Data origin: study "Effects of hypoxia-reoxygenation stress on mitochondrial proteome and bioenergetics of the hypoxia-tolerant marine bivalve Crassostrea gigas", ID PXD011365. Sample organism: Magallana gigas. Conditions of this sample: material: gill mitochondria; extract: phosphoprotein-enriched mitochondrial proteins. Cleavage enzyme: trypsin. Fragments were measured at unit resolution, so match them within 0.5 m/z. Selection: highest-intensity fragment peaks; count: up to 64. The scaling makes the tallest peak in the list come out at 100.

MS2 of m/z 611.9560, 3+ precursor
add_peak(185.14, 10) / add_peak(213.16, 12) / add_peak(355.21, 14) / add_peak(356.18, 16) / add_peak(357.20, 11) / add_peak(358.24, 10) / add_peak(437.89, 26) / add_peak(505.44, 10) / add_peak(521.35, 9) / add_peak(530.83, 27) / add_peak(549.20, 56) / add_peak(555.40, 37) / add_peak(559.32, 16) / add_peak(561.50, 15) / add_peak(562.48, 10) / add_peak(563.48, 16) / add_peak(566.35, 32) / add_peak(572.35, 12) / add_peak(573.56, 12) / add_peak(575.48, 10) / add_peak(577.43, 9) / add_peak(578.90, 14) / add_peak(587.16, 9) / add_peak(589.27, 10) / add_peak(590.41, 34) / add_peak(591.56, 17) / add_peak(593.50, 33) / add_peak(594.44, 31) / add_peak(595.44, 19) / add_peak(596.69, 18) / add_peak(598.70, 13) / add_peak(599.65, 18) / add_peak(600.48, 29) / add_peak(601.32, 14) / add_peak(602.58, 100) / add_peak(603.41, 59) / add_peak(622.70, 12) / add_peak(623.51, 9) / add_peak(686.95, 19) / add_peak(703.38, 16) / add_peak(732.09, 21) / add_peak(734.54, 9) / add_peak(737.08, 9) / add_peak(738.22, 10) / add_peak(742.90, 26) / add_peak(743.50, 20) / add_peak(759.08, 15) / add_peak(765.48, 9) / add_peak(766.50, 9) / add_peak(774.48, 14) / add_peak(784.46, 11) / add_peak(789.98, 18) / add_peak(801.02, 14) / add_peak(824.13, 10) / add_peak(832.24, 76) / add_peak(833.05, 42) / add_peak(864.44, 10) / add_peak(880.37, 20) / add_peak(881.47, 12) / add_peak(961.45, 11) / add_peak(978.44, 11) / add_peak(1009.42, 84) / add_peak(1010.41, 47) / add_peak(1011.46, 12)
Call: VRPC[+57.0215]SNC[+57.0215]GEALQIDSK
Conf.: 99%
Modified residues: carbamidomethylation on C4 and carbamidomethylation on C7
Backbone bonds with an ion: 9 of 15
Observed mass: 1832.846 Da
Peak identities: 437.89 [b7(2+)], 530.83 [b9(2+)], 566.35 [b10(2+)], 572.35 [y5-18 or a5], 590.41 [y5], 591.56 [y5+i], 600.48 [b5], 601.32 [b5+i], 622.70 [b11(2+)], 686.95 [b12(2+)], 703.38 [y6], 743.50 [b13(2+)], 774.48 [y7], 789.98 [y14(2+)], 801.02 [b14(2+)]